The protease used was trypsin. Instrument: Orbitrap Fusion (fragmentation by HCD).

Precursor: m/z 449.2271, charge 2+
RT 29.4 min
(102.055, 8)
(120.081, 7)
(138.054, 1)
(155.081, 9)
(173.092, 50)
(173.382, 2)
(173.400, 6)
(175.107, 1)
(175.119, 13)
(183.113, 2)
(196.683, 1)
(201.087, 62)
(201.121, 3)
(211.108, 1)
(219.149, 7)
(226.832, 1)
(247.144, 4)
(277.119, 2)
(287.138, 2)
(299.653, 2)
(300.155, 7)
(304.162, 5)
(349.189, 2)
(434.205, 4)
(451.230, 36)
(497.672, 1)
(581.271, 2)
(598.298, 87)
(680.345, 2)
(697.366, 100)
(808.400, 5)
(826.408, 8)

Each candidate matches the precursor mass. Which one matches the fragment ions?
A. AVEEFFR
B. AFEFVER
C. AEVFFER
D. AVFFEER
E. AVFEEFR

Candidate C.

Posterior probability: 99%
Ion assignments: {"175.119": "y1", "304.162": "y2", "451.230": "y3", "598.298": "y4", "299.653": "y4^2", "697.366": "y5", "349.189": "y5^2", "826.408": "y6", "201.087": "b2", "300.155": "b3", "287.138": "y2-17", "434.205": "y3-17", "581.271": "y4-17", "680.345": "y5-17", "808.400": "y6-18", "173.092": "a2", "219.149": "int VF-28", "247.144": "int VF", "277.119": "int FE", "102.055": "imm. E", "120.081": "imm. F"}